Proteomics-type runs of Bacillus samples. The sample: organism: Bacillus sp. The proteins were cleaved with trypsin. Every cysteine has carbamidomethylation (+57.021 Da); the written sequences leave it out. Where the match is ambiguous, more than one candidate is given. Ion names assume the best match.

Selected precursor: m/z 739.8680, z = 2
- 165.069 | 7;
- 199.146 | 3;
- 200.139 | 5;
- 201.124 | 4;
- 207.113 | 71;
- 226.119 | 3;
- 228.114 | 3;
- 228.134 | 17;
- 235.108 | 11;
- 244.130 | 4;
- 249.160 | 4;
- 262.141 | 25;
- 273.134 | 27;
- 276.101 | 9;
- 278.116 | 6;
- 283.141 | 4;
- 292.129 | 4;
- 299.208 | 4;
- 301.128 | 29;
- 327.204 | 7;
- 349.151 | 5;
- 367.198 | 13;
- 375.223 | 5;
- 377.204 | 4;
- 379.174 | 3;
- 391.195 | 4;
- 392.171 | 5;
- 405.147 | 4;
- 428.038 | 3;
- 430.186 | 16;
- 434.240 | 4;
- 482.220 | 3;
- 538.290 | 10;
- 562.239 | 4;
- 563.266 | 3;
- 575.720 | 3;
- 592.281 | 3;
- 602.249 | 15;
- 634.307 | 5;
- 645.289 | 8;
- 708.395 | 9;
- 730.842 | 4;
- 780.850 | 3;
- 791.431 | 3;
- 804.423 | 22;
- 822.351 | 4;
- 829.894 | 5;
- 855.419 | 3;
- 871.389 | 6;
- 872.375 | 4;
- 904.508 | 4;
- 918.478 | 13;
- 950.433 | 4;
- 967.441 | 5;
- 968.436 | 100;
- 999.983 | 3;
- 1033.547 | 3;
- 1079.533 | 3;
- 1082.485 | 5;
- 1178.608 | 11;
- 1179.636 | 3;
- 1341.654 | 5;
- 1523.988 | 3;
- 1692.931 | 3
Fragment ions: {"377.204": "y3", "563.266": "y5", "634.307": "y6", "804.423": "y8", "1178.608": "y11", "1341.654": "y12", "301.128": "b2", "562.239": "b4", "430.186": "b3-H2O", "273.134": "a2"}
Proposed sequence: HYFNIGIAADTEK (0.99)
Formula: C67H99N17O21 | Theoretical neutral mass: 1477.7201 Da | Share of listed intensity explained: 21% | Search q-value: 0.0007 | Precursor neutral mass: 1477.721 Da | Order taken from the database: F3-N4, G6-I7, A9-D10, T11-K13